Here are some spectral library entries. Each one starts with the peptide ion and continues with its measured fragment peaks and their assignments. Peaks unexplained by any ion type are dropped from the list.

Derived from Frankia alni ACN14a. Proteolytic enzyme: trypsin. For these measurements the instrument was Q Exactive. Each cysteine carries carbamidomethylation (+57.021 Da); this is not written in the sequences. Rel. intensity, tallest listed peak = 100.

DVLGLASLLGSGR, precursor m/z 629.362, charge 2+
	(143.118,9) (LG-CO internal)
	(145.061,11) (GS internal)
	(158.092,8) (y1-NH3)
	(171.113,12) (LG internal)
	(173.129,10) (SL-CO internal)
	(175.119,37) (y1)
	(185.129,8) (LA internal)
	(185.165,21) (VL-CO internal)
	(187.108,86) (a2)
	(201.123,13) (SL internal)
	(213.160,12) (VL internal)
	(215.103,76) (b2)
	(232.141,11) (y2)
	(284.197,11) (LGL internal)
	(319.174,9) (y3)
	(328.187,17) (b3)
	(376.194,47) (y4)
	(385.207,38) (b4)
	(489.278,37) (y5)
	(602.363,21) (y6)
	(689.395,62) (y7)
	(760.432,100) (y8)
	(873.516,23) (y9)
	(930.538,86) (y10)
	(1043.620,22) (y11)
ID confidence: 99%